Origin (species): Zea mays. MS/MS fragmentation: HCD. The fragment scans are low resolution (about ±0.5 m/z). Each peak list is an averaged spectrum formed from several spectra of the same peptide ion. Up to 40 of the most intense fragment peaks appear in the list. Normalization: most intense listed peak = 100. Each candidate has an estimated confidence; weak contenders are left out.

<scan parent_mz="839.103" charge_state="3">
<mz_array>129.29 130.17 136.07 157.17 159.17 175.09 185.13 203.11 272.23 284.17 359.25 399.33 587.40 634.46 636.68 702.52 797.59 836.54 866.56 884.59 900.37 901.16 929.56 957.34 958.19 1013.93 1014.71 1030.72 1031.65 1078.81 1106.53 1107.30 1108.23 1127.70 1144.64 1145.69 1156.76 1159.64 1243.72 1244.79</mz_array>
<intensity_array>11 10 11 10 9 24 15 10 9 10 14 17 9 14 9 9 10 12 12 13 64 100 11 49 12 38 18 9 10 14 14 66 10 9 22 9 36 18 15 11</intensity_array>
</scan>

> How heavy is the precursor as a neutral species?
2514.287 Da, found by subtracting 1.00728 from the m/z and multiplying the difference by 3.

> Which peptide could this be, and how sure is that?
RLEPPGFSFQIVNTNLDEVSPR
Estimated probability: 0.99
Not ruled out: n/a

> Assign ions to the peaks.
{"y1-18": 157.17, "y1": 175.09, "y2": 272.23, "y3": 359.25, "b3": 399.33, "y5": 587.40, "y6": 702.52, "b7": 797.59, "b8-18": 866.56, "b8": 884.59, "y8": 929.56, "y9": 1030.72, "b9": 1031.65, "y10-17": 1127.70, "y10": 1144.64, "y10 M+1": 1145.69, "b10": 1159.64, "y11": 1243.72, "y11 M+1": 1244.79}

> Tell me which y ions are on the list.
y1, y2, y3, y5, y6, y8, y9, y10 and y11.

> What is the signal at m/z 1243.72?
The identity of the m/z 1243.72 peak is y11: the last 11 residues (VNTNLDEVSPR), charge 1+.

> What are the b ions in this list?
b3, b7, b8, b9 and b10.